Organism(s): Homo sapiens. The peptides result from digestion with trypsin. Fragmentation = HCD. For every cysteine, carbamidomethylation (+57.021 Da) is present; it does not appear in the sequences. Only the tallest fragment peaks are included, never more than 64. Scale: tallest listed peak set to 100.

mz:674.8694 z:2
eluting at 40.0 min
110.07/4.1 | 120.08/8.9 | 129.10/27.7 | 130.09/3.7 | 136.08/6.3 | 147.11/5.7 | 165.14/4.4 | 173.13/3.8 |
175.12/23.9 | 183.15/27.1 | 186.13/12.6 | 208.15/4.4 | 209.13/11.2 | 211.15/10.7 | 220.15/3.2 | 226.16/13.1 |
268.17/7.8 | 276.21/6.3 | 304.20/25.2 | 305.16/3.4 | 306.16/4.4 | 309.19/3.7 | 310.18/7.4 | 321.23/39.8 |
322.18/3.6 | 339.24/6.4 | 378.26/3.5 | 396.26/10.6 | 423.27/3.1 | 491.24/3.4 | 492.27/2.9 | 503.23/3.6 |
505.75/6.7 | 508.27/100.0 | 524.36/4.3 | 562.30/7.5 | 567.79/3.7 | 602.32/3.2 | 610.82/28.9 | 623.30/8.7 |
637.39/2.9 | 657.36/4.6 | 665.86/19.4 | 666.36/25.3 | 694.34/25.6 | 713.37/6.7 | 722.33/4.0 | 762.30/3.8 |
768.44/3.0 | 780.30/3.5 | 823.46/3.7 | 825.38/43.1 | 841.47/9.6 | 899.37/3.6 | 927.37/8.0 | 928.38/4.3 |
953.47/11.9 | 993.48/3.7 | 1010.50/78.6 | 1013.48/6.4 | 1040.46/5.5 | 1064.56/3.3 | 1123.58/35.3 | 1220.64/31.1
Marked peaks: y(1) 175.12; y(3) 508.27; y(4) 623.30; y(5) 694.34; y(6) 825.38; y(7) 953.47; y(8) 1010.50; y(8)²⁺ 505.75; y(9) 1123.58; y(9)²⁺ 562.30; y(10) 1220.64; y(10)²⁺ 610.82; b(2) 226.16; b(3) 339.24; b(4) 396.26; b(5) 524.36; b(8) 841.47; y(2)-NH3 305.16; y(3)-NH3 491.24; b(2)-H2O 208.15; b(2)-NH3 209.13; b(3)-H2O 321.23; b(4)-H2O 378.26; b(6)-H2O 637.39; b(8)-H2O 823.46; precursor-H2O²⁺ 665.86; internal PL-CO 183.15; internal GK 186.13; internal PL 211.15; internal PLG 268.17; immonium F 120.08; precursor-H2O²⁺+i 666.36
Peptide candidates:
1) KPLGKMADWFR, high, 99%
Mods: none
Monoisotopic mass: 1347.7122 Da
Explained intensity: 77%
Bonds covered: 9 of 10
Observed mass: 1347.724 Da
Stretches of unproven order: W9-F10